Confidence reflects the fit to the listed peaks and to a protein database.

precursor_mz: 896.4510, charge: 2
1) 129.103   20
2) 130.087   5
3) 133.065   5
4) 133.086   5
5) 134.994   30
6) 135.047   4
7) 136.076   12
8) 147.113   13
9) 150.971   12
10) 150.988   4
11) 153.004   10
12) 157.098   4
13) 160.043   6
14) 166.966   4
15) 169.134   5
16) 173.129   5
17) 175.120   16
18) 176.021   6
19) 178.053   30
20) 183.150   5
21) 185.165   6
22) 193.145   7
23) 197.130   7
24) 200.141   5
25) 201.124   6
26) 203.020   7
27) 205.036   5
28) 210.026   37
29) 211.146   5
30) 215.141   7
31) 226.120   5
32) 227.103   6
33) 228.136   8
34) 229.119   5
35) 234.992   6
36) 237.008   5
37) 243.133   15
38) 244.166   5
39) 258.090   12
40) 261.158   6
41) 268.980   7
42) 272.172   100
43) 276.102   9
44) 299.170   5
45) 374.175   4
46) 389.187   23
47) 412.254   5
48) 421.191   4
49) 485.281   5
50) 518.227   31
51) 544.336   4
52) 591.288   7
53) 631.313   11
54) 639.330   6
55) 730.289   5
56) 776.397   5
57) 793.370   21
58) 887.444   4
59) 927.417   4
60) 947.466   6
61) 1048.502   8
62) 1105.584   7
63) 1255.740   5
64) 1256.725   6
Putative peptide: [Carbamyl]-TMLELITQLDGFDPR 0.90
Mods: carbamylation on the N-terminus
Calculated mass: 1790.8873 Da
Intensity explained: 35%
Backbone bonds with an ion: 9 of 14
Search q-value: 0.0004
Protein: 26S proteasome regulatory subunit 7 homolog (RPT1, P33299)
Residues: 332-346
Protein's organism: Saccharomyces cerevisiae
Peak identities: 175.120 [y1] | 272.172 [y2] | 591.288 [y5] | 947.466 [y8] | 1048.502 [y9] | 276.102 [b2] | 389.187 [b3] | 518.227 [b4] | 631.313 [b5] | 258.090 [b2-H2O] | 887.444 [precursor-H2O^2+] | 374.175 [int MLE]

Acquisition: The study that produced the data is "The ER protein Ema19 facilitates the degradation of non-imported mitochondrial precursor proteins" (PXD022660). Species in the dataset: Chlamydomonas reinhardtii and Saccharomyces cerevisiae. Recorded for this sample: material: cell lysate; medium: full medium with 2% glucose; extract: GFP-Trap co-immunoprecipitation, on-bead tryptic digest. For digestion, trypsin was used. For these measurements the instrument was Q Exactive HF. Charge deconvolution was applied to those fragments whose charge was readable.